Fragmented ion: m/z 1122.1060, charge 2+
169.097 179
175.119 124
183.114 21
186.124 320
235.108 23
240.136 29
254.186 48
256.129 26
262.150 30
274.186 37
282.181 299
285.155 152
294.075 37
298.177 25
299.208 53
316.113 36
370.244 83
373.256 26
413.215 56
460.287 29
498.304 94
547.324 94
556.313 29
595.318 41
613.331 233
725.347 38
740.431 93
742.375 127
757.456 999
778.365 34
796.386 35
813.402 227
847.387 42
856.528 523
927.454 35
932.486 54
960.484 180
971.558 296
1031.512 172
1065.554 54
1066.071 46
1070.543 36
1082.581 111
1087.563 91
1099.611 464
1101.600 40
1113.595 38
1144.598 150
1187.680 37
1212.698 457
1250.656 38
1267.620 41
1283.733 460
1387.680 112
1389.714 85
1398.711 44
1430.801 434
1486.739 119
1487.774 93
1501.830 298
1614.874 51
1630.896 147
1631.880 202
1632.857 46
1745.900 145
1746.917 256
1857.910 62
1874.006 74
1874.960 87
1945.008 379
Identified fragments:
y7: 757.46
y8: 856.53
y10: 1099.61
y12: 1283.73
y11: 1212.70
y13: 1430.80
y18: 1945.01
b2-17: 282.18
y14: 1501.83
y9: 971.56
y16+i: 1746.92
b5: 613.33
b7: 813.40
b8: 960.48
b9: 1031.51
b10: 1144.60
y15: 1630.90
y16: 1745.90
b6: 742.38
y1: 175.12
b13: 1486.74
b12: 1387.68
y10-17: 1082.58
b4: 498.30
y5: 547.32
y7-17: 740.43
b3: 370.24
a8: 932.49
y19^2: 1065.55
b2: 299.21
b5-18: 595.32
b6-17: 725.35
precursor-17^2: 1113.60
y2: 274.19
DEA internal: 316.11
b7-17: 796.39
b17-17^2: 927.45
y4: 460.29
y3: 373.26
PLS internal: 298.18
Likeliest peptide: IK(+57.02)AQDEAFALQDVPLSSVVR [45%] / (+57.02)-IKAQDEAFALQDVPLSSVVR [30%]
Observed mass: 2242.197 Da

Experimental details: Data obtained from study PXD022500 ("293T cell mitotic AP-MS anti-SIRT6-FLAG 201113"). The sample was sourced from Homo sapiens. Sample conditions: strain: HEK293T; material: cells; treatment: paclitaxel (mitotic arrest); time: mitosis; medium: DMEM with 10% fetal bovine serum; extract: anti-FLAG immunoprecipitation, in-gel digest. The proteins were cleaved with trypsin. The measurements used Q Exactive HF as the mass spectrometer and HCD for fragmentation.